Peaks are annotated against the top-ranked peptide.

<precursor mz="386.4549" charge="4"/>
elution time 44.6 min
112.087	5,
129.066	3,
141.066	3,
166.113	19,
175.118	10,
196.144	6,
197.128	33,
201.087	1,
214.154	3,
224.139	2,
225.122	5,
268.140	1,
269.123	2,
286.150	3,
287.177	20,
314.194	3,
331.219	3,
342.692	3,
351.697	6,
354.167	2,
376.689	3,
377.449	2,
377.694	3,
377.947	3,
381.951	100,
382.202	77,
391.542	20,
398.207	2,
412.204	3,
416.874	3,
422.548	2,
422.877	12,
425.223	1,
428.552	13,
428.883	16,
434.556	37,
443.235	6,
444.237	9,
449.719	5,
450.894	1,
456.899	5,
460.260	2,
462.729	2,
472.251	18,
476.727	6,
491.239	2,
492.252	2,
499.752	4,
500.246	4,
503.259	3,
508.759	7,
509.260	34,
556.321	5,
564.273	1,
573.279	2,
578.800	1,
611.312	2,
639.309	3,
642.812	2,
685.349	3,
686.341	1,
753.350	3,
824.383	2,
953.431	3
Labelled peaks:
  381.951 parent-H2O(4+)
  382.202 parent-NH3(4+)
  434.556 y10(3+)
  391.542 y9(3+)
  287.177 y4(2+)
  166.113 y2(2+)
  472.251 y11(3+)
  175.118 y1
  444.237 y7(2+)
  508.759 y8(2+)
  443.235 y3-NH3
  476.727 b8-H2O(2+)
  351.697 y5(2+)
  112.087 R-NH3 immonium
  556.321 y4-NH3
  225.122 b2-NH3
  456.899 b11(3+)
  500.246 y8-NH3(2+)
  499.752 y8-H2O(2+)
  753.350 b6-NH3
  331.219 y2
  412.204 b7-H2O(2+)
  376.689 b6-H2O(2+)
  639.309 b5-NH3
  314.194 y2-NH3
  342.692 y5-H2O(2+)
  286.150 int. ER
  953.431 b8-NH3
  214.154 a2
  224.139 b2-H2O
  642.812 y10-NH3(2+)
  354.167 b3-NH3
  460.260 y3
  824.383 b7-NH3
  268.140 int. ER-H2O
  201.087 int. AE
Proposed peptides:
#1 QLERENAELERR: 99%
Modifications: none; Elemental formula: C62H107N23O23; Calculated monoisotopic mass: 1541.7910 Da; Error: -0.3 ppm; Backbone bonds with an ion: 10 of 11; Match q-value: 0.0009; Precursor neutral mass: 1541.790 Da

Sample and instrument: Organisms in this study: Homo sapiens and Mus musculus. The proteins had been digested by trypsin. Instrument for these spectra: Q Exactive.